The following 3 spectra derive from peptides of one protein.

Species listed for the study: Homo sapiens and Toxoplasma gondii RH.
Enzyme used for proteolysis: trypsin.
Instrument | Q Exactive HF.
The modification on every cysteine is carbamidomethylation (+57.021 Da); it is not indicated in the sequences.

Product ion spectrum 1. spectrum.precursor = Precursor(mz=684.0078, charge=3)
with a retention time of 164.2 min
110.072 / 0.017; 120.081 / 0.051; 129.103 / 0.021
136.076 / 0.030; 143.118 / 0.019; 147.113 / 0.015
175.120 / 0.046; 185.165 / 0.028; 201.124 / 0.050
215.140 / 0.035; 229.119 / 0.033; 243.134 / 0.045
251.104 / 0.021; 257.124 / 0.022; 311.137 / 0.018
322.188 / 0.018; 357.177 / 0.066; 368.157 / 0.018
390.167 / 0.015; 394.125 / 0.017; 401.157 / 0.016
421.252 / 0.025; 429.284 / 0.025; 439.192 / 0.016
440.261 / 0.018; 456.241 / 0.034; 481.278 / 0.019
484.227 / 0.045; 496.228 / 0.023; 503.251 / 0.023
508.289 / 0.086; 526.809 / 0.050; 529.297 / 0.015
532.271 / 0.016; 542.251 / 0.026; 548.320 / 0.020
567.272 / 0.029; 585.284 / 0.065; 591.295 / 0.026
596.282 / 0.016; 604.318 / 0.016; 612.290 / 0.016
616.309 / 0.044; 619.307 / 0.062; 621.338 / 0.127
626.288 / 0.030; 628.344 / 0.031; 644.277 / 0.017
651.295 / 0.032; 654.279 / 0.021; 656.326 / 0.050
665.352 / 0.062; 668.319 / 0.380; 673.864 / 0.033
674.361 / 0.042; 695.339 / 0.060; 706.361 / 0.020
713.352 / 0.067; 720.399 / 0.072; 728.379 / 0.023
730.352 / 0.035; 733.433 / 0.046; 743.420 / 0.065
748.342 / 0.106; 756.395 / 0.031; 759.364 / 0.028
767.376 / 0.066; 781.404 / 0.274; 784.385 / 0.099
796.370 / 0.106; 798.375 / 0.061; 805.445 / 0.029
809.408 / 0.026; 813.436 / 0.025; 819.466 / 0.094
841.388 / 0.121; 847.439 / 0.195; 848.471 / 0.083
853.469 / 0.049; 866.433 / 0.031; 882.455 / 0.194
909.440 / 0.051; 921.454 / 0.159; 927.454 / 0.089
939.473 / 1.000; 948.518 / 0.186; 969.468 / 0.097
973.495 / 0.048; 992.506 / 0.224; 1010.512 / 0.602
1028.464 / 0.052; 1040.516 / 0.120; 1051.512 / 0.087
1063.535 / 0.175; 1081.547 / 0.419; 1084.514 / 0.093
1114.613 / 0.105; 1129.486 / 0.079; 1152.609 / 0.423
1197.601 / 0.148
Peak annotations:
mz,ion
175.120,y1 +R
322.188,y2 +F
421.252,y3 +V
508.289,y4 +S
668.319,y5 +C
781.404,y6 +L
882.455,y7 +T
939.473,y8 +G
1010.512,y9 +A
1081.547,y10 +A
243.134,b2 +IE
357.177,b3 +N
456.241,b4 +V
585.284,b5 +E
713.352,b6 +Q
784.385,b7 +A
969.468,b9 +GQ
651.295,y5-NH3
921.454,y8-H2O
992.506,y9-H2O
1063.535,y10-H2O
532.271,y10-H2O(2+)
695.339,b6-H2O
215.140,a2
756.395,a7
201.124,int(VE-CO)
229.119,int(VE)
257.124,int(QAG)
120.081,Imm-F
Candidate sequences: {"IENVEQAGQAAGTLCSVFR": "99%"}

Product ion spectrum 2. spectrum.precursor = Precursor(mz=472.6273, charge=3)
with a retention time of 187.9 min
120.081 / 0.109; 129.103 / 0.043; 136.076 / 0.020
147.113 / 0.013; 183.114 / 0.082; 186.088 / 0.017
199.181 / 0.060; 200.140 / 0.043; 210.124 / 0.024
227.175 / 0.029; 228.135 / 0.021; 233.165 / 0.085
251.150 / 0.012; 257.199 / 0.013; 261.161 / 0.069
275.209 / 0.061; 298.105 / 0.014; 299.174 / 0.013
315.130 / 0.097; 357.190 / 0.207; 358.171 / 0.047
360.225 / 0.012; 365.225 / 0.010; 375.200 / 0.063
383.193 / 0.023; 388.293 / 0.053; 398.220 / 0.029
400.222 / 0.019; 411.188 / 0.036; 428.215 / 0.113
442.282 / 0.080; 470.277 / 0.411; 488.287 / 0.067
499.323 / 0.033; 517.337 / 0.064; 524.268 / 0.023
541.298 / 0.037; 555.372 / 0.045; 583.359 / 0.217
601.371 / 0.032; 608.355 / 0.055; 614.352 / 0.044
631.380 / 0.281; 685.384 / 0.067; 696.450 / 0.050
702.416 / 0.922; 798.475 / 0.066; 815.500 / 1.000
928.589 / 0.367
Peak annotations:
mz,ion
147.113,y1 +K
275.209,y2 +K
388.293,y3 +L
517.337,y4 +E
631.380,y5 +N
702.416,y6 +A
815.500,y7 +L
928.589,y8 +I
228.135,b2 +QV
375.200,b3 +F
488.287,b4 +L
601.371,b5 +I
129.103,y1-H2O
257.199,y2-H2O
499.323,y4-H2O
614.352,y5-NH3
685.384,y6-NH3
798.475,y7-NH3
210.124,b2-H2O
357.190,b3-H2O
470.277,b4-H2O
583.359,b5-H2O
696.450,b6-H2O
200.140,a2
186.088,int(AN)
199.181,int(LI-CO)
227.175,int(LI)
233.165,int(FL-CO)
261.161,int(FL)
299.174,int(LAN)
315.130,int(ANE)
428.215,int(LANE)
120.081,Imm-F
Candidate sequences: {"QVFLILANELKK": "99%"}

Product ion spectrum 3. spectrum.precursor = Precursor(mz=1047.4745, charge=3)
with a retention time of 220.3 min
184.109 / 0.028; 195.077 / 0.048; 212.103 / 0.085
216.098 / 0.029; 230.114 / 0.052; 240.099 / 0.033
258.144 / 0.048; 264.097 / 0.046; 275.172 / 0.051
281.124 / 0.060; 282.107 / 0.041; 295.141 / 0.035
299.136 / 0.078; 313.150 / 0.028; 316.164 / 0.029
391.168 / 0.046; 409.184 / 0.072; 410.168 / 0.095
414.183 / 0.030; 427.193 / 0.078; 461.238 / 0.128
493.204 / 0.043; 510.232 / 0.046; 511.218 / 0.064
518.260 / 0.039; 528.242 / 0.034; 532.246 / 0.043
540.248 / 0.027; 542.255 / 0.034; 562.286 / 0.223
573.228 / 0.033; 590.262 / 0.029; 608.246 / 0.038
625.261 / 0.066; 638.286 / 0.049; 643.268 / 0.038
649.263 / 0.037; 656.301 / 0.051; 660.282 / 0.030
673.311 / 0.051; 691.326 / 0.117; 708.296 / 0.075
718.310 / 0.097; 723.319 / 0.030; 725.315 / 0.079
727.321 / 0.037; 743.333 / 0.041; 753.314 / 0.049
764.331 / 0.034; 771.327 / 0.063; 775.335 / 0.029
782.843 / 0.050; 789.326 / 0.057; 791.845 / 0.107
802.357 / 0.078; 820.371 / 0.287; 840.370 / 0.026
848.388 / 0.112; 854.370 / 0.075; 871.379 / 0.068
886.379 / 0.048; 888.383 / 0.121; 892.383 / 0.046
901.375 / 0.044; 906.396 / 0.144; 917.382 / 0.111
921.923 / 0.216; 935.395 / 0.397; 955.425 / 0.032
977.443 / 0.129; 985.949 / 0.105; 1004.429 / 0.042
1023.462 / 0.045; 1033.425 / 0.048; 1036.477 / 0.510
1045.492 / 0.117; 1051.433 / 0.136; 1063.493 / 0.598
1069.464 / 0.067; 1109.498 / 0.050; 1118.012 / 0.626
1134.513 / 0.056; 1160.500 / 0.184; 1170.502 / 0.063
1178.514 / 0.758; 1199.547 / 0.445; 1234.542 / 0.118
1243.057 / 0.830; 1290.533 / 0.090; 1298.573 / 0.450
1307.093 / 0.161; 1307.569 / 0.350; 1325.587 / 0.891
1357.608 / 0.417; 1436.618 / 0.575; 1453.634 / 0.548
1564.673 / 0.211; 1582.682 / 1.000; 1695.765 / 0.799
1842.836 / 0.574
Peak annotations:
mz,ion
275.172,y2 +QK
461.238,y4 +GE
562.286,y5 +T
691.326,y6 +E
820.371,y7 +E
935.395,y8 +D
1063.493,y9 +K
532.246,y9(2+)
1178.514,y10 +D
1325.587,y11 +F
1453.634,y12 +Q
727.321,y12(2+)
1582.682,y13 +E
791.845,y13(2+)
1695.765,y14 +L
848.388,y14(2+)
1842.836,y15 +F
921.923,y15(2+)
985.949,y16(2+) +Q
1036.477,y17(2+) +T
1118.012,y18(2+) +Y
1199.547,y19(2+) +Y
1243.057,y20(2+) +S
1307.093,y21(2+) +Q
1357.608,y22(2+) +T
212.103,b2 +NP
299.136,b3 +S
427.193,b4 +Q
528.242,b5 +T
656.301,b6 +Q
743.333,b7 +S
906.396,b8 +Y
1069.464,b9 +Y
1170.502,b10 +T
1298.573,b11 +Q
258.144,y2-NH3
673.311,y6-H2O
802.357,y7-H2O
917.382,y8-H2O
1045.492,y9-H2O
1160.500,y10-H2O
1307.569,y11-H2O
1436.618,y12-NH3
718.310,y12-H2O(2+)
1564.673,y13-H2O
782.843,y13-H2O(2+)
977.443,y16-NH3(2+)
1109.498,y18-NH3(2+)
1234.542,y20-NH3(2+)
195.077,b2-NH3
281.124,b3-H2O
282.107,b3-NH3
409.184,b4-H2O
410.168,b4-NH3
510.232,b5-H2O
511.218,b5-NH3
638.286,b6-H2O
725.315,b7-H2O
888.383,b8-H2O
1051.433,b9-H2O
184.109,a2
216.098,int(SQ)
230.114,int(QT)
295.141,int(PSQ-H2O)
313.150,int(PSQ)
518.260,int(QFLE)
540.248,int(YTQF)
542.255,int(PSQTQ)
Candidate sequences: {"NPSQTQSYYTQFLEQFDKDEETGEQK": "98%"}

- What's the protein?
  Eukaryotic translation initiation factor 3 subunit M (BN1205_006590, B9PQ71, Toxoplasma gondii).

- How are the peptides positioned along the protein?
  NPSQTQSYYTQFLEQFDKDEETGEQK (32-57), IENVEQAGQAAGTLCSVFR (122-140), QVFLILANELKK (210-221).

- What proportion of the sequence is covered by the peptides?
  That is 57 of 463 residues, so 12%.